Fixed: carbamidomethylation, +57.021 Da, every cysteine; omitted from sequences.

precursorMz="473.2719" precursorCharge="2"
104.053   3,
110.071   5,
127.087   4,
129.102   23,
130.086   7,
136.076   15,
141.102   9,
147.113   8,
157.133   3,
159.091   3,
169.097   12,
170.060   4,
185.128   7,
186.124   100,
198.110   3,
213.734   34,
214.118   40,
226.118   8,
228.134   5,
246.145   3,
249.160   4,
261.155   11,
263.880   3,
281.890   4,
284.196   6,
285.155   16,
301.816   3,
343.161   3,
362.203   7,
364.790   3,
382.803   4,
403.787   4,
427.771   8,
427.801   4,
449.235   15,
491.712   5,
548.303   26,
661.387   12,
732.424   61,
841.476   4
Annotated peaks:
y1-H2O: 129.102
y1-NH3: 130.086
y1: 147.113
internal AI-CO: 157.133
internal AI: 185.128
a2: 186.124
b2: 214.118
y2: 261.155
internal VAI: 284.196
b3: 285.155
y3: 362.203
y4: 449.235
y5: 548.303
y6: 661.387
y7: 732.424
Proposed sequence: NVAIVSTNK (firm)
Mods: none
Theoretical neutral mass: 944.5291 Da
Matched intensity: 69%
Cleavages seen: 7 of 8
Protein: Ycf54-like protein (slr1780, P72777)
Position in protein: 92-100
Species: Synechocystis sp.
Neutral mass: 944.529 Da
Stretches of unproven order: N1-V2

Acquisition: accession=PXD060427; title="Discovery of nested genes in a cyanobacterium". The sample was obtained from Synechocystis sp. PCC 6803. The sample: strain: PCC 6803; material: cells; genotype: wild type with plasmid pVZ322S expressing Slr1079-3xFLAG; treatment: bait: Slr1079-3xFLAG; time: 24 h after rhamnose induction; medium: CD medium (high-density cultivation); extract: anti-FLAG co-immunoprecipitation eluate. Digest: trypsin. MS instrument: Q Exactive HF. Fragment m/z values are singly charged equivalents where a charge could be assigned, and as recorded otherwise.